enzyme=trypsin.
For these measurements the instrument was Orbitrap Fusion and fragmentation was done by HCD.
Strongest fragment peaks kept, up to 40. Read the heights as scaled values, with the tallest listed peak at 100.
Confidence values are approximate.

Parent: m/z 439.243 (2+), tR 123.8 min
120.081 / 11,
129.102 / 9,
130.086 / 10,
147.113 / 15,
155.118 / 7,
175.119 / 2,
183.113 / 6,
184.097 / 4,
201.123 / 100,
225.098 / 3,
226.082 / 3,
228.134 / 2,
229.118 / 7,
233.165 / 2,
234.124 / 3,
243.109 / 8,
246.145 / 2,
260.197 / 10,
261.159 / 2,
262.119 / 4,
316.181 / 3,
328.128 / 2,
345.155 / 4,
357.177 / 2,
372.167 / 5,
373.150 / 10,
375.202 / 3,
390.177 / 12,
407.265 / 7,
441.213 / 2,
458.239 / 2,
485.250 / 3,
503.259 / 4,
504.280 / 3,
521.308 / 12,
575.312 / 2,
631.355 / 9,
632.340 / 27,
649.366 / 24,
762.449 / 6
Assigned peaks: 147.113 [y(1) +K], 260.197 [y(2) +L], 407.265 [y(3) +F], 521.308 [y(4) +N], 261.159 [y(4)(2+)], 649.366 [y(5) +Q], 762.449 [y(6) +L], 229.118 [b(2) +DL], 357.177 [b(3) +Q], 129.102 [y(1)-18], 130.086 [y(1)-17], 504.280 [y(4)-17], 632.340 [y(5)-17], 201.123 [a(2)], 234.124 [internal NF-28], 243.109 [internal QN], 262.119 [internal NF], 375.202 [internal NFL], 390.177 [internal QNF], 503.259 [internal LQNF], 120.081 [imm F]
Proposed peptide: DLQNFLK
Est. probability: 0.90
Next best: DLQNFIK (0.10)
I/L variants: identical fragment masses.
Formula: C40H64N10O12 | Theoretical neutral mass: 876.4705 Da | Matched intensity: 79% | Bonds covered: 6 of 6